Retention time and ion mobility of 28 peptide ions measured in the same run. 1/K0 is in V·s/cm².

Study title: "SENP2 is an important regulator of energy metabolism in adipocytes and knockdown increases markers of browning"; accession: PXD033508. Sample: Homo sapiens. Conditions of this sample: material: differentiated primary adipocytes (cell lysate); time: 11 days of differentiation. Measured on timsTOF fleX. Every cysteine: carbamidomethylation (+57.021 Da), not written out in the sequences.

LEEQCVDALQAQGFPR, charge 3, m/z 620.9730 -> 1/K0 0.873, RT 37.0 min
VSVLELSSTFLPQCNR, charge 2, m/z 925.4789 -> 1/K0 1.084, RT 67.9 min
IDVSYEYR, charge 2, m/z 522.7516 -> 1/K0 0.830, RT 20.0 min
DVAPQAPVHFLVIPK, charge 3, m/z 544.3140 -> 1/K0 0.798, RT 47.4 min
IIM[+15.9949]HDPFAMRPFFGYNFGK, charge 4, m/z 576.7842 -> 1/K0 0.864, RT 57.8 min
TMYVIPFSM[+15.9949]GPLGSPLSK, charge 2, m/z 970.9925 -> 1/K0 1.114, RT 65.4 min
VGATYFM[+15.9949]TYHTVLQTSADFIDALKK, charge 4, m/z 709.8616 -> 1/K0 0.936, RT 79.1 min
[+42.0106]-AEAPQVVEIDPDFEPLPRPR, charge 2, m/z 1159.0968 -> 1/K0 1.279, RT 57.1 min
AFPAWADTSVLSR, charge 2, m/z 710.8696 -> 1/K0 0.964, RT 52.2 min
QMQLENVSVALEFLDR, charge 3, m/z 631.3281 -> 1/K0 0.893, RT 79.0 min
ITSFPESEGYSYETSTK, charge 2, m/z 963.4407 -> 1/K0 1.109, RT 28.4 min
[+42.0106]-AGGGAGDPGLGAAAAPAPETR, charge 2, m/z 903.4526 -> 1/K0 1.117, RT 22.2 min
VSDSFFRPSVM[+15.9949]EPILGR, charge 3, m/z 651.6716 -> 1/K0 0.834, RT 44.2 min
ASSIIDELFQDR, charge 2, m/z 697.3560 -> 1/K0 0.934, RT 68.0 min
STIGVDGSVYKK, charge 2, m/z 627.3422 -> 1/K0 0.929, RT 8.1 min
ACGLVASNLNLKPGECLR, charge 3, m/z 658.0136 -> 1/K0 0.877, RT 33.7 min
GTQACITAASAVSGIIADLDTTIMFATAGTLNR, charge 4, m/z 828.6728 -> 1/K0 1.064, RT 82.2 min
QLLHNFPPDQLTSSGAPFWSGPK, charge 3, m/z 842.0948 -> 1/K0 0.933, RT 53.7 min
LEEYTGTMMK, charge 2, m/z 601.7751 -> 1/K0 0.885, RT 19.2 min
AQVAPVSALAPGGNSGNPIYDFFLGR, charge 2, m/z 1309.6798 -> 1/K0 1.310, RT 79.9 min
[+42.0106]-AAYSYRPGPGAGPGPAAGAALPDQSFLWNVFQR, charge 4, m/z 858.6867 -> 1/K0 1.090, RT 79.5 min
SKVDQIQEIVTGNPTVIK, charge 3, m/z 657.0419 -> 1/K0 0.886, RT 39.1 min
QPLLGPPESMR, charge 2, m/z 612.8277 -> 1/K0 0.920, RT 28.0 min
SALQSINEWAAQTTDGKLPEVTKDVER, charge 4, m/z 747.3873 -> 1/K0 0.942, RT 54.7 min
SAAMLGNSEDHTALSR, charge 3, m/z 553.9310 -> 1/K0 0.819, RT 12.2 min
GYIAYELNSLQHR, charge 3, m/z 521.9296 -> 1/K0 0.791, RT 39.8 min
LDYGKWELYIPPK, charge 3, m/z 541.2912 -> 1/K0 0.776, RT 49.9 min
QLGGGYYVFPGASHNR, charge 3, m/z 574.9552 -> 1/K0 0.875, RT 31.4 min